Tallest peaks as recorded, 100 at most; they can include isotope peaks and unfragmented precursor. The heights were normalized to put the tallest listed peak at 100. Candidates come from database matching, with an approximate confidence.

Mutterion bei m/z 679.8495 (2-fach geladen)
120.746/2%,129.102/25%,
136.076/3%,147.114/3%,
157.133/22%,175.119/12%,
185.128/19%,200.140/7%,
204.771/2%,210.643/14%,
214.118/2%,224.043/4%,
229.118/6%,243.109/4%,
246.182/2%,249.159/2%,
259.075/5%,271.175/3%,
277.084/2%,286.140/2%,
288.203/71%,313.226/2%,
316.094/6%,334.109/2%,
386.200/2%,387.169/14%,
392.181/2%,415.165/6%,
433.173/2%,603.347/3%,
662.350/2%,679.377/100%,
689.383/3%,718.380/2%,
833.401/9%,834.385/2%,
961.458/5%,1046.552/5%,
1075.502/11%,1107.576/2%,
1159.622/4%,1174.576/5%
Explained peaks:
175.119: y1+
603.347: y5+
718.380: y6+
833.401: y7+
961.458: y8+
1075.502: y9+
1174.576: y10+
185.128: b2+
157.133: a2+
Best candidate: AIVNQDDETVVR
Match probability: 99%
Also possible: n/a
PTMs: none | Molecular formula: C56H95N17O22 | Theoretical neutral mass: 1357.6838 Da | Error: +0.5 ppm | Share of listed intensity explained: 22% | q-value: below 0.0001 | Species: Bacillus subtilis | Measured neutral mass: 1357.684 Da | Order not shown by the fragments: A1-I2, E8-V11

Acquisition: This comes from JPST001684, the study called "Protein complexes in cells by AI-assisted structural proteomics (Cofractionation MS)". Source species: Bacillus subtilis subsp. subtilis str. 168. Sample conditions: strain: 168. Digestion: trypsin. What were the spectra measured on? Q Exactive.